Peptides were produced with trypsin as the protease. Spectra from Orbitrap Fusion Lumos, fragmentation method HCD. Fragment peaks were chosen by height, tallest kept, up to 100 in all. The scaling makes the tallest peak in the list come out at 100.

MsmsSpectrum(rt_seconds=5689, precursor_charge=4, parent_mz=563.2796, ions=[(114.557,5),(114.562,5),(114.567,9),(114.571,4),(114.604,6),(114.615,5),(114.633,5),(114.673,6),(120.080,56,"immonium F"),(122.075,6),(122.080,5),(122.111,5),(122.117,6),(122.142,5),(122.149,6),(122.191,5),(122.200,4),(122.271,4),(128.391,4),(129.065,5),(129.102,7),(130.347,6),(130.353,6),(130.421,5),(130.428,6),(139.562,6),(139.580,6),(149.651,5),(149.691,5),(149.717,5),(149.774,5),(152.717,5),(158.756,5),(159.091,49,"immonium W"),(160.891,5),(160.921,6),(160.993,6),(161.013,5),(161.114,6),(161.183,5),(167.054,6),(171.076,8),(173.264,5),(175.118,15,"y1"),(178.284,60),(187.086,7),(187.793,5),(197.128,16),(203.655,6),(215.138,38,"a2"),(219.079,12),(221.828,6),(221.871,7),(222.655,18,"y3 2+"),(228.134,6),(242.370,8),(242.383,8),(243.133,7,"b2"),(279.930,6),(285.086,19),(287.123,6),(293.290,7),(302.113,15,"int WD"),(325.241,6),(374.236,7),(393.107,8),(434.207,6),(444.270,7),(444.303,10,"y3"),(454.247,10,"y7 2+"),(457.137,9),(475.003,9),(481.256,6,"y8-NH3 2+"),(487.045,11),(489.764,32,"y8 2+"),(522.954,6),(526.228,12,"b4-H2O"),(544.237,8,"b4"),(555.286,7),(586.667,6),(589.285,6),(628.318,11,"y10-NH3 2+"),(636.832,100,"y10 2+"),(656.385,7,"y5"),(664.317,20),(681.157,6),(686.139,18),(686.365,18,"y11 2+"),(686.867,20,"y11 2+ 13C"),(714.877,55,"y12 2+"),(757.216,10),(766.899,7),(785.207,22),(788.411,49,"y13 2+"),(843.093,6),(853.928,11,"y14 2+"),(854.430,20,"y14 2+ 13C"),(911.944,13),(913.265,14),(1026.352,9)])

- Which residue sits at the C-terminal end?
  Arginine, i.e. R.

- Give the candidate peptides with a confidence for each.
  EIWDMFGVFFANHPDLRR (0.99)

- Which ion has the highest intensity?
  m/z 636.832 is due to y10 2+, that is, the last 10 residues (FFANHPDLRR), charge 2+.